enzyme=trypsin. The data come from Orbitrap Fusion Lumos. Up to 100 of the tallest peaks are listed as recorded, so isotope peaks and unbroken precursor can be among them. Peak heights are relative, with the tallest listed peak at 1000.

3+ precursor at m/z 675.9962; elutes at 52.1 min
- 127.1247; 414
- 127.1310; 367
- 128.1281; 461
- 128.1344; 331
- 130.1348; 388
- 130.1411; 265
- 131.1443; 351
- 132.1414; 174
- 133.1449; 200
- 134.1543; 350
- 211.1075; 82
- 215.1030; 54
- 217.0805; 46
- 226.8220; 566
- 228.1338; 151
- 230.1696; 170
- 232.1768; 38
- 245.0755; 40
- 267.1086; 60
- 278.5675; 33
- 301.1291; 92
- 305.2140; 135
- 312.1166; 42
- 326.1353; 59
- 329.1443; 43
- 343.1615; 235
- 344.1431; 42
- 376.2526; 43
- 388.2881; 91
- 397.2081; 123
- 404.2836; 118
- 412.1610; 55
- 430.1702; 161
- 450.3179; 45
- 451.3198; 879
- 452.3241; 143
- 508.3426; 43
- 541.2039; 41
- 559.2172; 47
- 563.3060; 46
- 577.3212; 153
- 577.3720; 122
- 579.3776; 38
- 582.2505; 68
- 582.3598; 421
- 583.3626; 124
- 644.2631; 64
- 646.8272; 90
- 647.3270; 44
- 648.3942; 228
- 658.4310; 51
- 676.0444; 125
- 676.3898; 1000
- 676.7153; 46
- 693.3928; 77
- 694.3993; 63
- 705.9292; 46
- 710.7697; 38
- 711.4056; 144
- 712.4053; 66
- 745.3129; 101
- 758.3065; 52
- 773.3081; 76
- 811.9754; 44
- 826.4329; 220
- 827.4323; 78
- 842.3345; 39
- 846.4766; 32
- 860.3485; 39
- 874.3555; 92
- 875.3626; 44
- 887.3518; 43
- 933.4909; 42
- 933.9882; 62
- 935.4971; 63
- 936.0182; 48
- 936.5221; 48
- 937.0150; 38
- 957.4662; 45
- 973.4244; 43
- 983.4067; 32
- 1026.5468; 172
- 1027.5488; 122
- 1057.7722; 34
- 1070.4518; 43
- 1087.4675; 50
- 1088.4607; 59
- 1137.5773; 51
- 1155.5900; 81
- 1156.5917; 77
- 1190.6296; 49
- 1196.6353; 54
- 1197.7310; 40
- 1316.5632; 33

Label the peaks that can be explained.
451.3198 -> y1 +K[TMTpro]; 582.3598 -> y2 +M; 711.4056 -> y3 +E; 826.4329 -> y4 +D; 1026.5468 -> y6 +SI; 1155.5900 -> y7 +E; 646.8272 -> y8²⁺ +H; 228.1338 -> b2 +LN; 343.1615 -> b3 +D; 1087.4675 -> b9; 693.3928 -> y3-H2O; 1137.5773 -> y7-H2O; 211.1075 -> b2-NH3; 326.1353 -> b3-NH3; 983.4067 -> b8-NH3; 1070.4518 -> b9-NH3; 215.1030 -> DV internal; 217.0805 -> ES internal; 245.0755 -> DE internal; 267.1086 -> HE internal; 301.1291 -> YH internal; 329.1443 -> NDV internal; 344.1431 -> DVE internal; 412.1610 -> EYH-H2O internal; 430.1702 -> EYH internal; 559.2172 -> EYHE internal; 305.2140 -> cleaved tag; 127.1247 -> reporter ion; 127.1310 -> reporter ion; 128.1281 -> reporter ion; 128.1344 -> reporter ion; 130.1348 -> reporter ion; 130.1411 -> reporter ion; 131.1443 -> reporter ion; 132.1414 -> reporter ion; 133.1449 -> reporter ion; 134.1543 -> reporter ion; 452.3241 -> y1 isotope; 583.3626 -> y2 isotope; 647.3270 -> y8²⁺ isotope; 694.3993 -> y3-H2O isotope; 712.4053 -> y3 isotope; 827.4323 -> y4 isotope; 1027.5488 -> y6 isotope; 1156.5917 -> y7 isotope

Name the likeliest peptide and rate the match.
{"LNDVEYHESIDEMK[TMTpro]": 0.99}